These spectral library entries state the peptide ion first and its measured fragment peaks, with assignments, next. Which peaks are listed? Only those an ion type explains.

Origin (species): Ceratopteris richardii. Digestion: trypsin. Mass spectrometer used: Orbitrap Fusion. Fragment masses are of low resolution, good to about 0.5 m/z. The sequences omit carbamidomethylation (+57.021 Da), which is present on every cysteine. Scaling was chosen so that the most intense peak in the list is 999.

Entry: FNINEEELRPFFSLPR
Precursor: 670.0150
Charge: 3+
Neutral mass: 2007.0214
  Ion m/z      Int. assignment
    262.1       146       b2+
    375.2        39       b3+
    510.5       143      y8++
    567.1       142      y9++
    573.4       164      b9++
    618.4        30       b5+
    631.5       120     y10++
    696.1       314     y11++
    760.6       289     y12++
    817.6       878     y13++
    845.5        20   y7-H2O+
    863.5       167       y7+
    864.5       105 y7+ isotope
    874.2       999     y14++
    931.2       152     y15++
   1145.5        21       b9+
Match confidence: confident

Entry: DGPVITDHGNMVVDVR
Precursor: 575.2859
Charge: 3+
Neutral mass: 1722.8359
  Ion m/z      Int. assignment
    274.2       291       y2+
    369.2        77       b4+
    389.3        97       y3+
    482.3       171       b5+
    483.1        68 b5+ isotope
    488.3       462       y4+
    489.3       134 y4+ isotope
    518.2       999    y14+++
    560.5       196 b11-H2O++
    587.3       272       y5+
    588.3        82 y5+ isotope
    609.9       158 b12-H2O++
    618.7       174     b12++
    622.0       631     y11++
    678.2       629     y12++
    718.4       122       y6+
    726.0       483     b14++
Match confidence: confident

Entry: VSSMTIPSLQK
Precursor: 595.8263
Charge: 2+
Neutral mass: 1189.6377
  Ion m/z      Int. assignment
    387.1        91   b4-H2O+
    493.9       814  y9-H2O++
    506.1        61       b5+
    546.4        81     y10++
    572.2       879       y5+
    573.2       394 y5+ isotope
    586.4       999 precursor-H2O++
    601.1       101   b6-H2O+
    619.1       176       b6+
    620.1        56 b6+ isotope
    685.3       167       y6+
    786.3       281       y7+
    787.3       152 y7+ isotope
   1004.4       194       y9+
   1005.3        84 y9+ isotope
Match confidence: confident

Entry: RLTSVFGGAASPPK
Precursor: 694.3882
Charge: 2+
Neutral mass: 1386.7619
  Ion m/z      Int. assignment
    341.1       441       y3+
    557.2        80       b5+
    676.3       852       a6+
    818.2       176       b8+
    889.3       100       b9+
    960.3       201      b10+
    961.2        74 b10+ isotope
   1029.3       138  b11-H2O+
   1030.3       107 b11-H2O+ isotope
   1047.3       999      b11+
   1048.3       823 b11+ isotope
Match confidence: probable